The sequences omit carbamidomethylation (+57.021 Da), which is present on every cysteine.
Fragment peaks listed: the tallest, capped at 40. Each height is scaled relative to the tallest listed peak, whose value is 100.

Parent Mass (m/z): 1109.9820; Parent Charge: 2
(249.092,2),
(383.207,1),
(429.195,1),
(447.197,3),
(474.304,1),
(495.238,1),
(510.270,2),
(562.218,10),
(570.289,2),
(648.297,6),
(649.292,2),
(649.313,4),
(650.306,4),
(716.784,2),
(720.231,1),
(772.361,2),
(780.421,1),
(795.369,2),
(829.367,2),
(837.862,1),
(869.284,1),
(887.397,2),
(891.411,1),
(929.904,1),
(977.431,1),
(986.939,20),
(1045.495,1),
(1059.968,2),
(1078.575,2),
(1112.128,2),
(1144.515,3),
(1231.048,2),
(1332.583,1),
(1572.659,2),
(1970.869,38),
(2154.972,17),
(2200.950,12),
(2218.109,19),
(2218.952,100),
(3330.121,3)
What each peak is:
648.30 → y(6)
795.37 → y(7)
1144.52 → y(10)
1332.58 → y(12)
829.37 → y(15)(2+)
1970.87 → y(18)
249.09 → b(2)
447.20 → b(4)
562.22 → b(5)
772.36 → b(7)
887.40 → b(8)
977.43 → y(18)-NH3(2+)
2218.95 → p
Matches:
1) TM[Oxidation]PTDPLDSTM[Oxidation]TTFPGSMEK (prob. 0.90)
Mods: oxidation on M2 and oxidation on M11; Theoretical neutral mass: 2217.9480 Da; Error: +0.7 ppm; Cleavages seen: 8 of 19; From protein: Saxitoxin and tetrodotoxin-binding protein 1-like (LOC116064680, A0A8C9ZCQ8); Order not shown by the fragments: T1-M2, P3-T4, P6-L7, S9-T10, M11-T13, P15-K20

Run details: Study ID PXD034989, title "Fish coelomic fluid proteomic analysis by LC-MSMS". Enzyme used for proteolysis: trypsin. The data come from timsTOF Pro.